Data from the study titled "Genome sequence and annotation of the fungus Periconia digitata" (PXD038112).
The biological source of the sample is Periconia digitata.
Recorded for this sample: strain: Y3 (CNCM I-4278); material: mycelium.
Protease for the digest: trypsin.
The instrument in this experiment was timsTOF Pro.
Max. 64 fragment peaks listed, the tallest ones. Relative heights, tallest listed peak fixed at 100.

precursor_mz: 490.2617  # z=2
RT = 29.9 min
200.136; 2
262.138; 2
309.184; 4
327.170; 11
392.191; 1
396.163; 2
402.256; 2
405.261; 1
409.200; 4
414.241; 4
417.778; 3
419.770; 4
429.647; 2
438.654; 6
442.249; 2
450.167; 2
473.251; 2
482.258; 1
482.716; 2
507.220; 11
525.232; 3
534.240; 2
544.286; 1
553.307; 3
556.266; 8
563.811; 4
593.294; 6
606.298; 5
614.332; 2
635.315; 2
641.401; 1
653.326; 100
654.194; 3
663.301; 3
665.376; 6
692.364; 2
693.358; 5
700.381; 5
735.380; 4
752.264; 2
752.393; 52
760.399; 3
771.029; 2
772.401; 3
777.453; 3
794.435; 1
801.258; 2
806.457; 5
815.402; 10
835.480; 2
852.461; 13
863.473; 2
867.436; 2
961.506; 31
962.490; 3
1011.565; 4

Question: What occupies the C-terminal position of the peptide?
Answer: The residue is lysine (K).

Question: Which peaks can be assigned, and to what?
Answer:
653.326	y5
752.393	y6
507.220	int. PFFD
327.170	y5^2
815.402	b7-18
556.266	y4
700.381	b6-18
735.380	y6-17
309.184	b3-18
409.200	y3
553.307	b5-18
262.138	y2
200.136	a2
635.315	y5-18
392.191	int. PFF

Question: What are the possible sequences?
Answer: QVVPFFDK
Estimated probability: 99%
Alternatives: none close

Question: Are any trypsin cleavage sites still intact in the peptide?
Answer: Count: 0.

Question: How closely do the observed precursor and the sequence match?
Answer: Calculation gives m/z 490.2660, hence an error of -8.8 ppm.